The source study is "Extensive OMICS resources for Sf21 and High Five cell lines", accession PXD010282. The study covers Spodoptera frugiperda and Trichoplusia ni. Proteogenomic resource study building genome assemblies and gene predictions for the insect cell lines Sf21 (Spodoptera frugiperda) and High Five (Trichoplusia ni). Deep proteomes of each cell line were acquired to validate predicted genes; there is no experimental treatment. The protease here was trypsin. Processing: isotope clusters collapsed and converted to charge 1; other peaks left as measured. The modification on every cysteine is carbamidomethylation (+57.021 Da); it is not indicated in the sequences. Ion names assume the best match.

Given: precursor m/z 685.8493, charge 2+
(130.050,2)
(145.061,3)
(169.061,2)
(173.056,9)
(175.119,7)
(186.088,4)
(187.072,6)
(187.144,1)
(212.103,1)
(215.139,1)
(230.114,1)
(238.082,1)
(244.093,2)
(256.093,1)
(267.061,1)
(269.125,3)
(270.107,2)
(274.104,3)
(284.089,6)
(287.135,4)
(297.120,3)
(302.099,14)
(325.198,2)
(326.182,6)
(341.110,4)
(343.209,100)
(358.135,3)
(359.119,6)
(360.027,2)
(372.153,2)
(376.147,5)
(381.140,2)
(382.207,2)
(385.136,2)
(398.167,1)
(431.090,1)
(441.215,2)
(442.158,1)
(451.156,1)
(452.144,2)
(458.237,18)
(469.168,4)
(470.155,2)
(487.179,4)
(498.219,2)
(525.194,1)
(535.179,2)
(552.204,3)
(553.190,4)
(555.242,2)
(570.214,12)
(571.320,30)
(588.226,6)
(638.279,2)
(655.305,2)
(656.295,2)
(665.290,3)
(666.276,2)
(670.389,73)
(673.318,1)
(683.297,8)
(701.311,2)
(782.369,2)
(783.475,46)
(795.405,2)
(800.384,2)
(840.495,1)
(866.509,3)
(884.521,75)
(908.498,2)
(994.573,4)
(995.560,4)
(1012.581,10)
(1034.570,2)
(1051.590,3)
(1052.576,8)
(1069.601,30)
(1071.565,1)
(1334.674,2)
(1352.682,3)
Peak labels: 145.06: a2, 169.06: int GE-18, 173.06: b2, 175.12: y1, 186.09: int GQ, 187.07: int GE, 187.14: int TI-28, 212.10: int QT-18, 215.14: int TI, 230.11: int QT, 244.09: int GEG, 269.13: int GQT-18, 274.10: a3, 284.09: b3-18, 287.14: int GQT, 302.10: b3, 325.20: y3-18, 326.18: y3-17, 341.11: b4-18, 343.21: y3, 359.12: b4, 372.15: int GEGQ, 458.24: y4, 469.17: b5-18, 470.16: b5-17, 487.18: b5, 570.21: b6-18, 571.32: y5, 588.23: b6, 670.39: y6, 673.32: a7, 683.30: b7-18, 701.31: b7, 782.37: b8-18, 783.48: y7, 800.38: b8, 866.51: y8-18, 884.52: y8, 994.57: y9-18, 995.56: y9-17, 1012.58: y9, 1051.59: y10-18, 1052.58: y10-17, 1069.60: y10
Possible sequences:
1) DGEGQTIVLDPAR: very high
PTMs: none
Precursor error: +0.2 ppm
Bonds covered: 10 of 12
Species: Trichoplusia ni
Precursor neutral mass: 1369.684 Da
Residues the ladder does not order: D1-G2, P11-A12